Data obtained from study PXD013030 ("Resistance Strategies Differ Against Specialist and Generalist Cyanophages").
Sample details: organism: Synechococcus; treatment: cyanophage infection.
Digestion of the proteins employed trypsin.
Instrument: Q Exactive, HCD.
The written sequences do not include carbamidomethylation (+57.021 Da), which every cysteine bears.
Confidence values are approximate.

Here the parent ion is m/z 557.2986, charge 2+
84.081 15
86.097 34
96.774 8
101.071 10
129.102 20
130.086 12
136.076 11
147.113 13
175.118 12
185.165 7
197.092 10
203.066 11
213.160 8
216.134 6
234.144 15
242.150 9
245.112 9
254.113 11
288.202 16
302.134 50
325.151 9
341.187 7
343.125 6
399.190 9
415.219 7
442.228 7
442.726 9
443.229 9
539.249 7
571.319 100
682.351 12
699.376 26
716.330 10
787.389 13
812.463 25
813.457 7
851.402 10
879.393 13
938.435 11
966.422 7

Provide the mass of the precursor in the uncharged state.
Neutral mass: 1112.583 Da; formula: (m/z − 1.00728) × 2.

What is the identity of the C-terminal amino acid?
R, that is, arginine.

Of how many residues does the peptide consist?
It has 10 residues.

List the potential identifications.
SDVLQPGEIR [0.99]

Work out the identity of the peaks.
imm L/I at 86.097, imm Q at 101.071, y1 at 175.118, internal VL-28 at 185.165, b2 at 203.066, internal VL at 213.160, internal LQ at 242.150, y2 at 288.202, b3 at 302.134, y6-18(2+) at 341.187, b4 at 415.219, y5 at 571.319, y6-17 at 682.351, y6 at 699.376, y7 at 812.463